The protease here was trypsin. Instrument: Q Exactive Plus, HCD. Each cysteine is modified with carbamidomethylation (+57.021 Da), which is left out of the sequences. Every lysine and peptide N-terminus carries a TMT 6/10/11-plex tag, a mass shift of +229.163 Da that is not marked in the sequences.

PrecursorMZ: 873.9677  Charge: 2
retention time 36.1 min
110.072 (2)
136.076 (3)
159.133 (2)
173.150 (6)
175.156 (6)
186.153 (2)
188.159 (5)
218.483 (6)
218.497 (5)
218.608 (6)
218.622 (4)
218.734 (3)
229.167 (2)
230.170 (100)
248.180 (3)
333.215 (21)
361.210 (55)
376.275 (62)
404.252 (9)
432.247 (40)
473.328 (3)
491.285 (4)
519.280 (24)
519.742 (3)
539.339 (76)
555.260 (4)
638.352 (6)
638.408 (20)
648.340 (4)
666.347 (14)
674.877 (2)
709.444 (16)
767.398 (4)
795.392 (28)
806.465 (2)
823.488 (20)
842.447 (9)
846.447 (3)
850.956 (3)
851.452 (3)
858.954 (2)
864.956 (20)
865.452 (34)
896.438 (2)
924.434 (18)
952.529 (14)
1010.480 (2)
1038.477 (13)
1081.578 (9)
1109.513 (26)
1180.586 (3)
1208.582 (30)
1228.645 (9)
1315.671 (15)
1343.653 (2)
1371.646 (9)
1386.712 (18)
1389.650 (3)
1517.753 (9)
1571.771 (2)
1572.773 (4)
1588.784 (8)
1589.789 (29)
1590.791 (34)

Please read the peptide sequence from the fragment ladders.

Precursor neutral mass is 1745.921 Da (m/z 873.9677, charge state 2+).

Take water plus a proton (19.018) as the start and read the y series from the C-terminus:
y1 376.275: +357.257 = K(+229.16)
y2 539.339: +163.064 = Y
y3 638.408: +99.069 = V
y4 709.444: +71.036 = A
y5 823.488: +114.044 = N
y6 952.529: +129.041 = E
y7 1081.578: +129.049 = E
y8 1228.645: +147.067 = F
y9 1315.671: +87.026 = S
y10 1386.712: +71.041 = A
End of the y ladder to MH+: 360.22 = M with the terminal +229.16

From the N-terminus, the b series, with one proton (1.007) as its origin:
b1 361.210: +360.203 = M with the terminal +229.16
b2 432.247: +71.037 = A
b3 519.280: +87.033 = S
b4 666.347: +147.067 = F
b5 795.392: +129.045 = E
b6 924.434: +129.042 = E
b7 1038.477: +114.043 = N
b8 1109.513: +71.036 = A
b9 1208.582: +99.069 = V
b10 1371.646: +163.064 = Y
(MH+ - H2O) less the final b ion: 357.27 = K(+229.16)

Result: MASFEENAVYK, 1745.906 Da (calculated).

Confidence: 90%
Fragment assignments: 136.076 (immonium Y) | 230.170 (tag ion) | 333.215 (a1) | 361.210 (b1) | 376.275 (y1) | 404.252 (a2) | 432.247 (b2) | 491.285 (a3) | 519.280 (b3) | 539.339 (y2) | 638.352 (a4) | 638.408 (y3) | 648.340 (b4-H2O) | 666.347 (b4) | 709.444 (y4) | 767.398 (a5) | 795.392 (b5) | 806.465 (y5-NH3) | 823.488 (y5) | 864.956 (prec-H2O 2+) | 865.452 (prec-NH3 2+) | 896.438 (a6) | 924.434 (b6) | 952.529 (y6) | 1010.480 (a7) | 1038.477 (b7) | 1081.578 (y7) | 1109.513 (b8) | 1180.586 (a9) | 1208.582 (b9) | 1228.645 (y8) | 1315.671 (y9) | 1343.653 (a10) | 1371.646 (b10) | 1386.712 (y10)